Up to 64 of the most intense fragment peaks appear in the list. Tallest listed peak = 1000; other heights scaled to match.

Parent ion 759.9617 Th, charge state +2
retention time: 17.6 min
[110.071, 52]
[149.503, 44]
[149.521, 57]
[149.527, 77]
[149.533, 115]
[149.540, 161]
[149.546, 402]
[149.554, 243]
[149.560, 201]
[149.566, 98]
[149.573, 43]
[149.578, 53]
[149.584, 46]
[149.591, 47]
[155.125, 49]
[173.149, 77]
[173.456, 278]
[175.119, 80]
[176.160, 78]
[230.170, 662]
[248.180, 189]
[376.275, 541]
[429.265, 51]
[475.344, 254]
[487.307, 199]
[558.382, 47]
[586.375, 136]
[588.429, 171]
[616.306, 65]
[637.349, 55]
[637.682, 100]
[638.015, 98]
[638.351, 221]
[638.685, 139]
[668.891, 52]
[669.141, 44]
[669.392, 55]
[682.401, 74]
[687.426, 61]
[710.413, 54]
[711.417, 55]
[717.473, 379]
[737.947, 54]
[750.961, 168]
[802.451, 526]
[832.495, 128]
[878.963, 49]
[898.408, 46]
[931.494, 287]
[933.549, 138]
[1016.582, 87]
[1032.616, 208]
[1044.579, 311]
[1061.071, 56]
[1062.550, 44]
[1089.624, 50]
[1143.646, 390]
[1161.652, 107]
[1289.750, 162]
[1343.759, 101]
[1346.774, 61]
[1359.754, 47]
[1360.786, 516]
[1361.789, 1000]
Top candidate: K(tmt)EVTDEIVK(tmt)
P(correct): 90%
Other candidates: (tmt)-KEVTDEIVK(tmt) (10%)
Localization is not certain.
Mods: a TMT 6/10/11-plex tag on K1 and a TMT 6/10/11-plex tag on K9 | Elemental formula: C62[13C]8H121N13[15N]2O21 | Cleavages seen: 8 of 8 | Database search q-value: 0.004 | Order not shown by the fragments: none
Identified fragments, assuming the first:
376.275: y1
475.344: y2
588.429: y3
717.473: y4
832.495: y5
933.549: y6
1032.616: y7
1161.652: y8
487.307: b2
586.375: b3
687.426: b4
802.451: b5
931.494: b6
1044.579: b7
1143.646: b8
558.382: a3
1016.582: a7
750.961: prec-H2O++
230.170: tag ion

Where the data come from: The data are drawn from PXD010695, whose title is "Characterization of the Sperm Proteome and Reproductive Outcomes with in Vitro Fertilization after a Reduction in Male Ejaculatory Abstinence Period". The biological source of the sample is Homo sapiens. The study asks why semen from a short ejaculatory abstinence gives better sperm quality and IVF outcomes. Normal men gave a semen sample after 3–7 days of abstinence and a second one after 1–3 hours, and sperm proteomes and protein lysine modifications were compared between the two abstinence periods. The sample: material: sperm from semen; clinical group: normal. Digestion: trypsin. Mass spectrometer Orbitrap Fusion, fragmentation HCD.